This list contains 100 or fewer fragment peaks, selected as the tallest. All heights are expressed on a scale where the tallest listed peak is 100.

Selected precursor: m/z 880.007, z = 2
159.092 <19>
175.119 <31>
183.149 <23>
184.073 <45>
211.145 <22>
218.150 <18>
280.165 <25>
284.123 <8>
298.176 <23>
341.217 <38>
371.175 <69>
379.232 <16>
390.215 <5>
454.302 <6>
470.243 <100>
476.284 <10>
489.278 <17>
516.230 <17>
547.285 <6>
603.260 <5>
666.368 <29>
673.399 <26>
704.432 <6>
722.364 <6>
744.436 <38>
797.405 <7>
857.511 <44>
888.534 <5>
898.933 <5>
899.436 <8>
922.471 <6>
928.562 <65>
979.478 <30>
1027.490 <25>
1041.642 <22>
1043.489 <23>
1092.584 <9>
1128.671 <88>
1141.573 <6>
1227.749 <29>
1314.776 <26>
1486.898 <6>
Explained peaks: 175.119 [y(1)] | 489.278 [y(5)] | 673.399 [y(7)] | 744.436 [y(8)] | 857.511 [y(9)] | 928.562 [y(10)] | 1041.642 [y(11)] | 1128.671 [y(12)] | 1227.749 [y(13)] | 1314.776 [y(14)] | 280.165 [int(SPL-H2O)] | 298.176 [int(SPL)]
Sequences that fit:
1. FSPLSVSLALAALSVGAR (99%)
Backbone bonds with an ion: 10 of 17; Organism: Salmo salar; Neutral mass: 1757.999 Da; Specificity: one end was not made by the enzyme

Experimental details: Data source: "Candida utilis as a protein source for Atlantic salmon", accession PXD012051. In terms of species, the sample is from Salmo salar. Experimental condition: material: blood plasma. The sample was digested using trypsin. Instrument | Q Exactive.